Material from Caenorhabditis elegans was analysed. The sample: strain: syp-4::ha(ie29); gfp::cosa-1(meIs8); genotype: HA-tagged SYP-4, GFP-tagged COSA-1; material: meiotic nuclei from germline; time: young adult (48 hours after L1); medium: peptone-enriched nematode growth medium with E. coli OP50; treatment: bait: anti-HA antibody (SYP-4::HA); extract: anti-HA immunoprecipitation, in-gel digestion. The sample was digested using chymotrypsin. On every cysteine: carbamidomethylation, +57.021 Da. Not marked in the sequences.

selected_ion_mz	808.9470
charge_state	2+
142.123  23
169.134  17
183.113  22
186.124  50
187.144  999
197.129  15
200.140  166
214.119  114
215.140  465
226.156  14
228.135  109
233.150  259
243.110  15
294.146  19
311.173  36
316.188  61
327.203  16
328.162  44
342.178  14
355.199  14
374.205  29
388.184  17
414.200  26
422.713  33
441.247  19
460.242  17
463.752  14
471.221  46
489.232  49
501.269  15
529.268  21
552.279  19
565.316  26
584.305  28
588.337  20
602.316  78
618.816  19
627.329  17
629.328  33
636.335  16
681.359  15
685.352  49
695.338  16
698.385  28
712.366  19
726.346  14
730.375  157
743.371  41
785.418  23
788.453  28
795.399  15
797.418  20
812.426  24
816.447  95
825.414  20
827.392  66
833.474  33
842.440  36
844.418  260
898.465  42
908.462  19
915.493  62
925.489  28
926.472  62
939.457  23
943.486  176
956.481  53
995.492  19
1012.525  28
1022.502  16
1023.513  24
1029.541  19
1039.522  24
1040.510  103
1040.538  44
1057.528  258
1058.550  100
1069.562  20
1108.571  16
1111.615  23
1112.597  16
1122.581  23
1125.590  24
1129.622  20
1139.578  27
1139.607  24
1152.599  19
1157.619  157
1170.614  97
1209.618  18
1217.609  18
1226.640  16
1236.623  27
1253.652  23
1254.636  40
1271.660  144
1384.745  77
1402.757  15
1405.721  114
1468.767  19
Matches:
- TITGSKDLQNVNITL: 0.99
Modified residues: none
Molecular formula: C69H121N19O25
Calculated mass: 1615.8781 Da
Cleavages seen: 9 of 14
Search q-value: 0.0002
Source protein: Mitochondrial prohibitin complex protein 1 (phb-1, Q9BKU4)
Taxon: Caenorhabditis elegans
Observed mass: 1615.879 Da
Specificity: one end was not made by the enzyme
Explained peaks:
233.15: y(2)
1402.76: y(13)
215.14: b(2)
316.19: b(3)
460.24: b(5)
588.34: b(6)
816.45: b(8)
1058.55: b(10)
1157.62: b(11)
1271.66: b(12)
636.34: b(12) 2+
1384.75: b(13)
1012.53: y(9)-NH3
197.13: b(2)-H2O
355.20: b(4)-H2O
685.35: b(7)-H2O
463.75: b(9)-H2O 2+
1040.54: b(10)-H2O
1139.61: b(11)-H2O
1253.65: b(12)-H2O
1254.64: b(12)-NH3
627.33: b(12)-H2O 2+
1468.77: b(14)-NH3
187.14: a(2)
788.45: a(8)
1129.62: a(11)
186.12: NV-CO internal
200.14: NI-CO internal
214.12: NV internal
228.14: NI internal
243.11: QN internal
327.20: VNI internal
328.16: NVN internal
342.18: QNV internal
374.21: TGSK internal
388.18: GSKD internal
441.25: NVNI internal
471.22: DLQN internal